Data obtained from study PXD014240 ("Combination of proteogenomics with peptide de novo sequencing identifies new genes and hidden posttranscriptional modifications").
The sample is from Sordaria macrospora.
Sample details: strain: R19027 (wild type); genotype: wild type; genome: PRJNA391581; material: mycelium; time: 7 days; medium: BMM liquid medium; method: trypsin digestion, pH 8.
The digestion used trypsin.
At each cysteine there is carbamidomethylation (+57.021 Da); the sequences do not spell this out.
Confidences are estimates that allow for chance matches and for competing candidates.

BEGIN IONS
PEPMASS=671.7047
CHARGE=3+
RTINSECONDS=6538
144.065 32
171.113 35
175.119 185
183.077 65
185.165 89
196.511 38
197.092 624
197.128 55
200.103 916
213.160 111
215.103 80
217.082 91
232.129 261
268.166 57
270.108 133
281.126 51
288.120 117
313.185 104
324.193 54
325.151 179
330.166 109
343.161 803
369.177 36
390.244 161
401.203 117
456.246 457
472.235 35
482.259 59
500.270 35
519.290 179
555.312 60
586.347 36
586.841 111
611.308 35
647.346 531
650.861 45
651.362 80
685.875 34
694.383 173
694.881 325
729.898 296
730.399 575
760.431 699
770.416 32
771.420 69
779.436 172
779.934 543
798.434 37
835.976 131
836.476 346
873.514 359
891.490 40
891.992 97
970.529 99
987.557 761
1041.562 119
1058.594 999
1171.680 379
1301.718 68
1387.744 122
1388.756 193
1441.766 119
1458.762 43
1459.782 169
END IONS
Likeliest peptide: [+42.0106]-TAQLVASELANLIQESKR - 0.99
Mods: acetylation on the N-terminus | Theoretical neutral mass: 2012.0902 Da | Error: +1.0 ppm | Bonds covered: 16 of 17 | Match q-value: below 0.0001 | From protein: MON2 protein (SMACR_03354, A0A8S8ZKV0) | Position in protein: 2-19
Fragment matches: 175.119 y1, 390.244 y3, 519.290 y4, 647.346 y5, 760.431 y6, 873.514 y7, 987.557 y8, 1058.594 y9, 1171.680 y10, 586.347 y10 2+, 650.861 y11 2+, 1387.744 y12, 694.383 y12 2+, 729.898 y13 2+, 779.436 y14 2+, 835.976 y15 2+, 144.065 b1, 215.103 b2, 343.161 b3, 456.246 b4, 555.312 b5, 970.529 y8-NH3, 1041.562 y9-NH3, 1441.766 y13-NH3, 891.490 y16-NH3 2+, 197.092 b2-H2O, 325.151 b3-H2O, 171.113 VA internal, 185.165 LV-CO internal, 200.103 AQ internal, 213.160 LV internal, 217.082 SE internal, 270.108 ASE-H2O internal, 288.120 ASE internal, 313.185 AQL internal, 330.166 SEL internal, 401.203 ASEL internal, 1388.756 y12 M+1